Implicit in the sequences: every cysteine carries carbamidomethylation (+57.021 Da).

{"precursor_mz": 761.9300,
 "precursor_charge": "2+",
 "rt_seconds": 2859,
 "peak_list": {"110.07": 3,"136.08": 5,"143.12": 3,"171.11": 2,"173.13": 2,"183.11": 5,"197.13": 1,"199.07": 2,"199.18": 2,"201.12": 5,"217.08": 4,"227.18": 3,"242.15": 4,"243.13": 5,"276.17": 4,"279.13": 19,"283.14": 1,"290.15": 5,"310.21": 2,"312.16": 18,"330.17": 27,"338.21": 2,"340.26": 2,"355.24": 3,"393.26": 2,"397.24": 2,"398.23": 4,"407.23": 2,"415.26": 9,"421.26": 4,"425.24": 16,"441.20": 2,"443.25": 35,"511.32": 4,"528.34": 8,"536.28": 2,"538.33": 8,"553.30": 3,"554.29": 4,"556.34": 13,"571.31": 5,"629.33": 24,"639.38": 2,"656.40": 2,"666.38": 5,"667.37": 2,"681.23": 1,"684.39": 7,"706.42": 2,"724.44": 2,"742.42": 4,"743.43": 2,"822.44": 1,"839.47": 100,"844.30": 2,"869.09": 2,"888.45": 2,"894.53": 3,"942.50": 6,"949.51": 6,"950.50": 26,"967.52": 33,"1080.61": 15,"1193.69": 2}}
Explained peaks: 290.15 [y2+ +RD]; 629.33 [y5+ +PLE]; 742.42 [y6+ +L]; 839.47 [y7+ +P]; 967.52 [y8+ +Q]; 1080.61 [y9+ +I]; 1193.69 [y10+ +L]; 201.12 [b2+ +LS]; 330.17 [b3+ +E]; 443.25 [b4+ +L]; 556.34 [b5+ +I]; 684.39 [b6+ +Q]; 894.53 [b8+ +PL]; 822.44 [y7-NH3+]; 949.51 [y8-H2O+]; 950.50 [y8-NH3+]; 183.11 [b2-H2O+]; 312.16 [b3-H2O+]; 425.24 [b4-H2O+]; 538.33 [b5-H2O+]; 666.38 [b6-H2O+]; 667.37 [b6-NH3+]; 173.13 [a2+]; 415.26 [a4+]; 528.34 [a5+]; 656.40 [a6+]; 199.07 [SE-H2O internal]; 199.18 [LI-CO internal]; 217.08 [SE internal]; 227.18 [LI internal]; 242.15 [IQ internal]; 243.13 [EL internal]; 355.24 [LIQ internal]; 706.42 [PLPLER internal]
Top hit: LSELIQPLPLERD
Confidence in the match: 99%
Close rivals: none
PTMs: none; Error: +3.4 ppm; Matched intensity: 81%; Measured neutral mass: 1521.845 Da

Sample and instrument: The sample was obtained from Homo sapiens. Fragmentation was carried out by HCD.